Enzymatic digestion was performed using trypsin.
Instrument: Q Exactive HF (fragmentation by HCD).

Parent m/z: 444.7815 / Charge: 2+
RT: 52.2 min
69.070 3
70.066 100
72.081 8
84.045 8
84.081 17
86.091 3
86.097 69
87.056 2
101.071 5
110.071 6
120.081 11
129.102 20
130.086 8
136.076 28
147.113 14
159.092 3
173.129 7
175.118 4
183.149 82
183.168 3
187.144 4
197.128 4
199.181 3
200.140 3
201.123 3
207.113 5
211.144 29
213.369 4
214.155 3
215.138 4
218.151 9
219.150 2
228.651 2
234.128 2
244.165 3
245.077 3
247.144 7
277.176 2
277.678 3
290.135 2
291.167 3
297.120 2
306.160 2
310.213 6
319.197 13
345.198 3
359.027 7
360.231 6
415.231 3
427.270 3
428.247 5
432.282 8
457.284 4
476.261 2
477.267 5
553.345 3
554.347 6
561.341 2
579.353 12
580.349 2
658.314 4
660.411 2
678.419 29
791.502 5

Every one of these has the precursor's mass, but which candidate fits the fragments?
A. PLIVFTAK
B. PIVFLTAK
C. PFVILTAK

Selected: B, PIVFLTAK.

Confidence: 99%
Fragment matches: {"imm. P": 70.066, "imm. V": 72.081, "imm. K-NH3": 84.081, "imm. L/I": 86.097, "imm. F": 120.081, "y1-H2O": 129.102, "y1-NH3": 130.086, "y1": 147.113, "a2": 183.149, "internal LT-CO": 187.144, "internal LT-H2O": 197.128, "y2-H2O": 200.140, "y2-NH3": 201.123, "b2": 211.144, "internal LT": 215.138, "y2": 218.151, "internal VF-CO": 219.150, "internal VF": 247.144, "b3": 310.213, "y3": 319.197, "internal IVF": 360.231, "y4": 432.282, "b4": 457.284, "y5-H2O": 561.341, "y5": 579.353, "y6-H2O": 660.411, "y6": 678.419, "y7": 791.502}